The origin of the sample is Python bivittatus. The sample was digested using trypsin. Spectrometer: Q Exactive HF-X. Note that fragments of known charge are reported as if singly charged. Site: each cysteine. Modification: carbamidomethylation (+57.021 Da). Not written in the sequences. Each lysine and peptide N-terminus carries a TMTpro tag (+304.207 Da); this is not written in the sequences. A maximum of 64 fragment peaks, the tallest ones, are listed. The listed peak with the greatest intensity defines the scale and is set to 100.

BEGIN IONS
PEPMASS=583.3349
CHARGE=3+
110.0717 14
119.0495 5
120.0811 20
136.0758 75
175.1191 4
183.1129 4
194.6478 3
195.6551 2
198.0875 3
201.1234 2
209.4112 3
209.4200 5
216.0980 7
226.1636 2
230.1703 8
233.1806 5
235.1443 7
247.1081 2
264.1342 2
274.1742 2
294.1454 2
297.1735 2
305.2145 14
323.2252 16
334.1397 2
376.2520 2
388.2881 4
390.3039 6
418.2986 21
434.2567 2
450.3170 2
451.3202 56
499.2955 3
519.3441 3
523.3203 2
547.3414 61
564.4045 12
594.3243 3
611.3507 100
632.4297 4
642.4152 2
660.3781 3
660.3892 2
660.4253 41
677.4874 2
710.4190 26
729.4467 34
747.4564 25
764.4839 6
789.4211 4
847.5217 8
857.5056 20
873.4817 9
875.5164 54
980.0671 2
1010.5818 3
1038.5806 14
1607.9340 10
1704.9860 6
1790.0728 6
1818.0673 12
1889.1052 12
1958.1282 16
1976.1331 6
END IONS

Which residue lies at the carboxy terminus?
Lysine, i.e. K.

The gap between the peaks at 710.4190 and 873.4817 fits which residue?
The difference is 163.0627, which corresponds to tyrosine (Y), residue mass 163.0633.

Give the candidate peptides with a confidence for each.
IELSQYVCK
Assignment confidence: secure, 99%

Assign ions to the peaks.
136.0758 imm(Y)
183.1129 internal LS-18
198.0875 internal SQ-18
201.1234 internal LS
216.0980 internal SQ
226.1636 y(1)^2
305.2145 whole tag
390.3039 a(1)
418.2986 b(1)
451.3202 y(1)
519.3441 a(2)
547.3414 b(2)
594.3243 y(2)-17
611.3507 y(2)
632.4297 a(3)
642.4152 b(3)-18
660.4253 b(3)
710.4190 y(3)
729.4467 b(4)-18
747.4564 b(4)
847.5217 a(5)
857.5056 b(5)-18
873.4817 y(4)
875.5164 b(5)
1010.5818 a(6)
1038.5806 b(6)

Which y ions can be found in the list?
y1, y2, y3 and y4.

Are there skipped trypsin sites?
Zero.

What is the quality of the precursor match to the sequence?
Using the theoretical m/z of 583.3351, one obtains an error of -0.4 ppm.

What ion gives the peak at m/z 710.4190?
m/z 710.4190 is labelled y(3), which refers to the last 3 residues (VCK), charge 1+.